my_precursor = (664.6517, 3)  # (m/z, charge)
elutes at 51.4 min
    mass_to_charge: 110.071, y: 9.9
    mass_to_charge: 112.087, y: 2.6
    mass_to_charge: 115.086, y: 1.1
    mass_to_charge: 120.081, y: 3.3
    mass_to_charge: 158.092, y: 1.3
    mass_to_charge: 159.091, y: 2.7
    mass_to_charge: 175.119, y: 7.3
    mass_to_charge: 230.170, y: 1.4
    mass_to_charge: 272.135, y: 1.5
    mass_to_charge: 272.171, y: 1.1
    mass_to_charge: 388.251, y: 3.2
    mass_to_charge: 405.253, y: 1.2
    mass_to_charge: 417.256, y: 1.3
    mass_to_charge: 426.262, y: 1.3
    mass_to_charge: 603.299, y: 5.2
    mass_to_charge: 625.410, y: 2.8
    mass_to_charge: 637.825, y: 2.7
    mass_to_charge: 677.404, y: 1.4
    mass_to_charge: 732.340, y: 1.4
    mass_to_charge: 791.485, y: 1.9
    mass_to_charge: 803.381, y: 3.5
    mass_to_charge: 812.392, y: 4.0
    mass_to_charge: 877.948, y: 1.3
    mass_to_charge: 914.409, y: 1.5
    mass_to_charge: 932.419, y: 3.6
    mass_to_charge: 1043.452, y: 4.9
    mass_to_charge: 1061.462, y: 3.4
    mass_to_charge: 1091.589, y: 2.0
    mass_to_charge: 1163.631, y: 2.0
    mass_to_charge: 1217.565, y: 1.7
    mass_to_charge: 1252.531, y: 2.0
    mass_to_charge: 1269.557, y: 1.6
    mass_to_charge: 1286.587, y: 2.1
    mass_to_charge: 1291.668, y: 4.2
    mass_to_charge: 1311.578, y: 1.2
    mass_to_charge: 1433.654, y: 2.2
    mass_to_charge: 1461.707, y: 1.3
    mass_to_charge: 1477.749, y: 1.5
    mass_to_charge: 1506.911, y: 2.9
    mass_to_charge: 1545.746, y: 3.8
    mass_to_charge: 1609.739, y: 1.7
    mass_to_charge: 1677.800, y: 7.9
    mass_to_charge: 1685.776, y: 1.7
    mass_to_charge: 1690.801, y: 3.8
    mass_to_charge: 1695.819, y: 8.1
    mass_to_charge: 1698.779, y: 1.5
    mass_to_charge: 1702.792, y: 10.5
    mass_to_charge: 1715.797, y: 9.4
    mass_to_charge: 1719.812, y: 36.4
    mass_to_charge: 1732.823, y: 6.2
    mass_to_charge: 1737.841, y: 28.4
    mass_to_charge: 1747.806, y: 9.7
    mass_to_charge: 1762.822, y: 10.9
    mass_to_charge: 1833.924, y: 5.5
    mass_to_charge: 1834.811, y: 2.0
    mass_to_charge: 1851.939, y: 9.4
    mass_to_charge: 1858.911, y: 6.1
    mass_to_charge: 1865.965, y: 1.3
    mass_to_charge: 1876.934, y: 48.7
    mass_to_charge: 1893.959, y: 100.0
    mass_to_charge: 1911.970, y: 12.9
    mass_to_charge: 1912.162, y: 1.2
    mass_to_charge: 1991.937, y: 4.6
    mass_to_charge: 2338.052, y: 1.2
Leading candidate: [+304.2071]-RFS[+79.9663]REEAEWQNR
Match confidence: probable
Competing matches: none in contention
Mods: a TMTpro tag on the N-terminus and phosphorylation on S3 | Intensity explained: 15% | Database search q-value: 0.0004 | From protein: E3 ubiquitin-protein ligase LRSAM1 (Lrsam1, A0A8I6AEY5) | Location: 241-252 | Order not shown by the fragments: R1-S3, W9-N11
Fragment ions: {"175.119": "y1", "603.299": "y4", "1043.452": "y8-H2O", "1991.937": "prec", "1291.668": "b8-H3PO4", "932.419": "y7", "803.381": "y6", "1061.462": "y8", "120.081": "immonium F", "159.091": "immonium W", "112.087": "immonium R-NH3", "1433.654": "y11-H3PO4", "1286.587": "y10-H3PO4", "1091.589": "b6-H3PO4", "1685.776": "b10-H2O", "1217.565": "y9", "1477.749": "b9-H3PO4", "914.409": "y7-H2O", "272.135": "y2-NH3", "732.340": "y5", "677.404": "b3-H3PO4", "417.256": "b4-H3PO4++", "158.092": "y1-NH3"}

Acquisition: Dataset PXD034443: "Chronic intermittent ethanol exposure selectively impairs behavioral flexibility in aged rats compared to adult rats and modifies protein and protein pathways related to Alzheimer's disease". Biological source: Rattus norvegicus. Sample details: material: hippocampus; time: aged (70 weeks old at start); extract: phosphopeptide enrichment; tmt mix: ethanol gavage and water gavage rats; fraction: 4. Protease: trypsin. Spectrometer: Q Exactive HF.